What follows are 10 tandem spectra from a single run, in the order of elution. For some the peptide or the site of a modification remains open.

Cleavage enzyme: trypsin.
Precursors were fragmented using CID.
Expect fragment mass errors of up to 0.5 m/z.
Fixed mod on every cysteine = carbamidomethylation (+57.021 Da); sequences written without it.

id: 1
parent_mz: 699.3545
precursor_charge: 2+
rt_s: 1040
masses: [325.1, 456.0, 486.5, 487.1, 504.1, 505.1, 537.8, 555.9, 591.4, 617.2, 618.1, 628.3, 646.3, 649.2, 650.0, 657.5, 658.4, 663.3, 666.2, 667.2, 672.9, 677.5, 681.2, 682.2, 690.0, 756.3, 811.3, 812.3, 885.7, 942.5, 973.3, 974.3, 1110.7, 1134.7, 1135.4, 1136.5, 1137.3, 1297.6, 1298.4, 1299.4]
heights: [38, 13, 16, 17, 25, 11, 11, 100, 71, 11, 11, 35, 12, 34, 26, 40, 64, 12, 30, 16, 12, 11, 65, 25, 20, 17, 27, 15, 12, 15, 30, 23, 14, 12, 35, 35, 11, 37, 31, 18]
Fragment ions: 456.0 = b5, 555.9 = y10^2+, 591.4 = y11^2+, 628.3 = y5, 756.3 = y6, 885.7 = y7, 942.5 = y8, 1110.7 = y10
Possible identities:
1) SEAPAGEKPEQVR 95%
Mods: none | Error: -0.1 ppm | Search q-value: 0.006 | Measured neutral mass: 1396.694 Da | Order not fixed by the main ion series: S1-E2, P4-A5, P9-R13

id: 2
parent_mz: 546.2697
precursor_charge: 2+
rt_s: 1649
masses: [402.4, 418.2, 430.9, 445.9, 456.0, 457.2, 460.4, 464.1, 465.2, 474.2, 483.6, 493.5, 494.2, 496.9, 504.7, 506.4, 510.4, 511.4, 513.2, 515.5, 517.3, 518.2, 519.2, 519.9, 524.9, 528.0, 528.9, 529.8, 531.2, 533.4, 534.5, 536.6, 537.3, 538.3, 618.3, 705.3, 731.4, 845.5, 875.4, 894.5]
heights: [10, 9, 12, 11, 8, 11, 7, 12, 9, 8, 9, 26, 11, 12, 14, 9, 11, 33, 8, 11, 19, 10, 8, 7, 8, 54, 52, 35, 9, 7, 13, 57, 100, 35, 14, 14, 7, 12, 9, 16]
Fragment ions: 418.2 = y3, 474.2 = b5, 517.3 = y4, 537.3 = parent-H2O^2+, 618.3 = y5, 731.4 = y6, 875.4 = y8
Possible identities:
1) DTSGLTVENR 85%
Mods: none | Error: -0.6 ppm | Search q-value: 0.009 | Measured neutral mass: 1090.525 Da | Order not fixed by the main ion series: D1-T2, S3-G4, E8-R10

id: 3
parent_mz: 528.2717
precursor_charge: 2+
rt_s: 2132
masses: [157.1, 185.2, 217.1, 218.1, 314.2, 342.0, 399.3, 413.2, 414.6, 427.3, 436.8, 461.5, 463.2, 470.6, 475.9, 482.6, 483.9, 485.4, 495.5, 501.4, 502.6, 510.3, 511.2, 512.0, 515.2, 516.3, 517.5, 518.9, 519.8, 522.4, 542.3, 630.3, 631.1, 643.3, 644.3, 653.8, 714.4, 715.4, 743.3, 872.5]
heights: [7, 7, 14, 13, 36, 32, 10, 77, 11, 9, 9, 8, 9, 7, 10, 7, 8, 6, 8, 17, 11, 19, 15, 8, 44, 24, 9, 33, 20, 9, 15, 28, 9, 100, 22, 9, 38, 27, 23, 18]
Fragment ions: 314.2 = a3, 342.0 = b3, 413.2 = b4, 510.3 = b5, 518.9 = parent-H2O^2+, 643.3 = y6, 644.3 = y6 isotope, 714.4 = y7
Possible identities:
1) [Acetyl]-AEVAPVDQGK 45%
Measured neutral mass: 1054.529 Da

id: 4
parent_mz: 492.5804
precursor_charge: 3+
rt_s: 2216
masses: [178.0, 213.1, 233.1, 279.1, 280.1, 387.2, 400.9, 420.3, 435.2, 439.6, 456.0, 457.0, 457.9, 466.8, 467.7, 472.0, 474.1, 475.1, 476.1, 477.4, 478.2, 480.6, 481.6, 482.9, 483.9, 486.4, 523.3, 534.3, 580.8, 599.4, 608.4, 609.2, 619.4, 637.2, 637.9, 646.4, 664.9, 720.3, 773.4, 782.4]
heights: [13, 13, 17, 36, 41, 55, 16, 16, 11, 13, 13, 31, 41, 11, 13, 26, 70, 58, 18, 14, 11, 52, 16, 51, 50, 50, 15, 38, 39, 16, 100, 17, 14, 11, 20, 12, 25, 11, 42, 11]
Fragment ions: 233.1 = a2, 472.0 = b9^2+, 477.4 = y4, 534.3 = y5, 599.4 = y12-H2O^2+, 608.4 = y12^2+, 646.4 = y6-NH3, 664.9 = y13^2+, 720.3 = y7
Possible identities:
1) FLAHVTSGEGSGWK 70%
Measured neutral mass: 1474.719 Da

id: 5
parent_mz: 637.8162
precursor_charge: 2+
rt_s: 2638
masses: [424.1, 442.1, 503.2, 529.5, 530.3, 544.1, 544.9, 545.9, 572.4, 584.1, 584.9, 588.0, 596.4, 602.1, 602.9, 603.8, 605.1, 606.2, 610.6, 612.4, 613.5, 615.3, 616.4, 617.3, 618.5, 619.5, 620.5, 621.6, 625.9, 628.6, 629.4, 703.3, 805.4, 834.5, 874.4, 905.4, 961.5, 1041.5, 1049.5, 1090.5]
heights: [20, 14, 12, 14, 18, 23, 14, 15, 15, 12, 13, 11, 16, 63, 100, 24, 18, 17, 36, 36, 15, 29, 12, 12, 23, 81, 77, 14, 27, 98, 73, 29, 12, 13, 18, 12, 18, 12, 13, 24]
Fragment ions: 545.9 = y9^2+, 628.6 = parent-H2O^2+, 874.4 = y7, 961.5 = y8, 1041.5 = b9, 1090.5 = y9
Possible identities:
1) IAESDEPLWSK 70%
Measured neutral mass: 1273.618 Da

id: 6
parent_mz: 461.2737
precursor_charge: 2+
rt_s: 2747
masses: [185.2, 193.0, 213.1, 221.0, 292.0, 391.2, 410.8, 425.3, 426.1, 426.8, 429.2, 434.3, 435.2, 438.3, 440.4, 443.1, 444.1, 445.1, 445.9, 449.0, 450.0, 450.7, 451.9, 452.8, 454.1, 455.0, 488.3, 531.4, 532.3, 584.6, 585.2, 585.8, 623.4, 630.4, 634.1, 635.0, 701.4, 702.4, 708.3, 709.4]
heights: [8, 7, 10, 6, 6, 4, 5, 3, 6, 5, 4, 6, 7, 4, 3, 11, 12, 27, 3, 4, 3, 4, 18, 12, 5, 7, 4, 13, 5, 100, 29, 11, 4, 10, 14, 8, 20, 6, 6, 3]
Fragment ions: 193.0 = a2, 221.0 = b2, 292.0 = b3, 391.2 = b4, 531.4 = y5, 532.3 = y5 isotope, 630.4 = y6, 701.4 = y7, 702.4 = y7 isotope
Possible identities:
1) GYAVSAILK 80%
Measured neutral mass: 920.533 Da

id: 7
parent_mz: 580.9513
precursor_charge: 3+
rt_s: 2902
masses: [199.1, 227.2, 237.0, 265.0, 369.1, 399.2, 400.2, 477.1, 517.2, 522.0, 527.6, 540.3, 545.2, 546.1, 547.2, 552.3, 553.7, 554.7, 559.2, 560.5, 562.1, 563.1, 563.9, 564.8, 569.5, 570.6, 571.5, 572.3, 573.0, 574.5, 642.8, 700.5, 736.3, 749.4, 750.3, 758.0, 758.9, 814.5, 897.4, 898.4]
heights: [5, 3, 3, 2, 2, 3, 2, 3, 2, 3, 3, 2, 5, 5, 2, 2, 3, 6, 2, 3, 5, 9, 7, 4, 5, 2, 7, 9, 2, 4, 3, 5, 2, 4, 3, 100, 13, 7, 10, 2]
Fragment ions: 199.1 = a2, 227.2 = b2, 477.1 = y4, 522.0 = y9^2+, 552.3 = b5-H2O, 559.2 = y5-NH3, 642.8 = y11^2+, 700.5 = y12^2+, 758.0 = y13^2+
Possible identities:
1) LIDDLEDHVDVTNSR 90%
Mods: none | Error: -0.3 ppm | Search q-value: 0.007 | Measured neutral mass: 1739.832 Da | Order not fixed by the main ion series: L5-E6, D7-V11, T12-R15

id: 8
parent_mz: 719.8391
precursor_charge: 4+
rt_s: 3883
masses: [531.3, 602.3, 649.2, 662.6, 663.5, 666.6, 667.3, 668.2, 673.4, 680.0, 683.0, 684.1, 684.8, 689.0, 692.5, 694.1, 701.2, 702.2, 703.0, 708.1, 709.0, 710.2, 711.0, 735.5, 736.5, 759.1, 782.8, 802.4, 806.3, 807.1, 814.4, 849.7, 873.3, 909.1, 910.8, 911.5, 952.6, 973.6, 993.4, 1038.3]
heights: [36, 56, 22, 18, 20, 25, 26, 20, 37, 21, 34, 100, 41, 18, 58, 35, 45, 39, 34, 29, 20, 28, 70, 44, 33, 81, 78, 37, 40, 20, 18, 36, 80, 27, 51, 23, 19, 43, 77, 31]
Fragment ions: 531.3 = y5, 602.3 = y6, 673.4 = y7, 680.0 = b11^2+, 692.5 = b17^3+, 802.4 = y8, 849.7 = b22^3+, 873.3 = b23^3+, 909.1 = b15^2+, 910.8 = y24^3+ or b24^3+, 973.6 = b16^2+, 1038.3 = b17^2+
Possible identities:
1) FRPEVHNPYFAIDDDEEEAAAEALK 98%
Mods: none | Error: -1.0 ppm | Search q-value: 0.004 | Measured neutral mass: 2875.327 Da | Order not fixed by the main ion series: F1-A11, I12-D15, A21-E22, L24-K25

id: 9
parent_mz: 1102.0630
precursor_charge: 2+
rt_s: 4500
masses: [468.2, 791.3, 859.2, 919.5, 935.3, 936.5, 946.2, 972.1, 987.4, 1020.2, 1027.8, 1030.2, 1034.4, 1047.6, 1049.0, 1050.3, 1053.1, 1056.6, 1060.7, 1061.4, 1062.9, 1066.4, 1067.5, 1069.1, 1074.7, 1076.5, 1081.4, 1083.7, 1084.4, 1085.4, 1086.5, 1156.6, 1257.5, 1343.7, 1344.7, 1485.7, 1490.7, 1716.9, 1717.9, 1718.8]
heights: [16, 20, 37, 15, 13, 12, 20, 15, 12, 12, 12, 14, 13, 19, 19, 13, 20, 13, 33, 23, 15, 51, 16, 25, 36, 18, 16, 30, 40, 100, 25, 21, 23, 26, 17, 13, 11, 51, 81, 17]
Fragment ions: 946.2 = b8, 1030.2 = b9-NH3, 1047.6 = b9, 1085.4 = y10, 1086.5 = y10 isotope, 1156.6 = y11, 1257.5 = y12, 1485.7 = y14
Possible identities:
1) NNIQTFDITAPDVGVVNMVR 55%
Measured neutral mass: 2202.111 Da

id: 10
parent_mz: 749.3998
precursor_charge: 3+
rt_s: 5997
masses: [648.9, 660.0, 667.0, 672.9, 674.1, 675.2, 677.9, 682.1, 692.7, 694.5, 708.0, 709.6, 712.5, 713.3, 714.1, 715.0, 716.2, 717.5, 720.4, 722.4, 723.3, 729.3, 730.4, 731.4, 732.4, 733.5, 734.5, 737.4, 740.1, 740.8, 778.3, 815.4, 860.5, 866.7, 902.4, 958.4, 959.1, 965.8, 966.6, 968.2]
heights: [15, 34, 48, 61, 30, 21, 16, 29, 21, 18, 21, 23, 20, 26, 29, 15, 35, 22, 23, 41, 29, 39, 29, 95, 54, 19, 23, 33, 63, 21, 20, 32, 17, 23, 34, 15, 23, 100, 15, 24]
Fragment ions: 672.9 = y13^2+, 716.2 = y7 or b13^2+, 729.3 = y14^2+, 815.4 = y8, 860.5 = y16^2+, 902.4 = b8, 958.4 = b18^2+, 965.8 = y18^2+
Possible identities:
1) GMQPLFDLPLDGFVNSLAIAK 65%
Measured neutral mass: 2245.178 Da